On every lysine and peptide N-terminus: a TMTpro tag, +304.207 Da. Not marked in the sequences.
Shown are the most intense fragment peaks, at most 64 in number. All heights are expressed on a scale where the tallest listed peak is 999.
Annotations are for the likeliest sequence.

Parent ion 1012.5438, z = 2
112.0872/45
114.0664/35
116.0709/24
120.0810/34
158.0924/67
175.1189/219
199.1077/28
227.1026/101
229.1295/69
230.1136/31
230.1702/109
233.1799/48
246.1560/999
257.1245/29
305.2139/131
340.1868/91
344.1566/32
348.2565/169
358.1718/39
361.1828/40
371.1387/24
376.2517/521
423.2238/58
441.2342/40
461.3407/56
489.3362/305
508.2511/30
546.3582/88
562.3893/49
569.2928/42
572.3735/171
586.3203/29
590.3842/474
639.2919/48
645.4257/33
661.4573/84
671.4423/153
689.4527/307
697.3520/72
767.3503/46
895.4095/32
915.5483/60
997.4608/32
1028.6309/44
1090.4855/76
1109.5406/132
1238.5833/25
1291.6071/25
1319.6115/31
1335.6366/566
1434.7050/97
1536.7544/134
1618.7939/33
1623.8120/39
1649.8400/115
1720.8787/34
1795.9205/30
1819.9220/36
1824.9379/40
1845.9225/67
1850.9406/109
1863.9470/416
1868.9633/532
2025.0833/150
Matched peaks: 175.1189 y1; 246.1560 y2; 361.1828 y3; 508.2511 y4; 639.2919 y5; 767.3503 y6; 895.4095 y7; 1109.5406 y9; 1238.5833 y10; 1335.6366 y11; 1434.7050 y12; 376.2517 b1; 489.3362 b2; 590.3842 b3; 689.4527 b4; 915.5483 b6; 1028.6309 b7; 158.0924 y1-NH3; 229.1295 y2-NH3; 344.1566 y3-NH3; 572.3735 b3-H2O; 671.4423 b4-H2O; 348.2565 a1; 461.3407 a2; 562.3893 a3; 661.4573 a4; 199.1077 internal PE-CO; 227.1026 internal PE; 230.1136 internal TQ; 257.1245 internal QQ; 340.1868 internal PEL; 358.1718 internal TQQ; 441.2342 internal PELT; 569.2928 internal PELTQ; 697.3520 internal PELTQQ; 112.0872 imm(R-NH3); 120.0810 imm(F); 305.2139 intact tag
Candidate: ALTVPELTQQMFDAR (prob. 0.99)
Modifications: only the fixed ones
Elemental formula: C83[13C]7H147N21[15N]2O27S
Precursor mass error: -0.1 ppm
Cleavages seen: 14 of 14
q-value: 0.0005
Species: Homo sapiens
Measured neutral mass: 2023.073 Da
Stretches of unproven order: none

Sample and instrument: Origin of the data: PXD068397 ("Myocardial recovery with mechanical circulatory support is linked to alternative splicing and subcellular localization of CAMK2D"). This sample is of Homo sapiens origin. Proteins were subjected to digestion with trypsin. The experiment used Q Exactive HF-X as its mass spectrometer. The software merged each recognised isotope cluster into one peak at charge 1.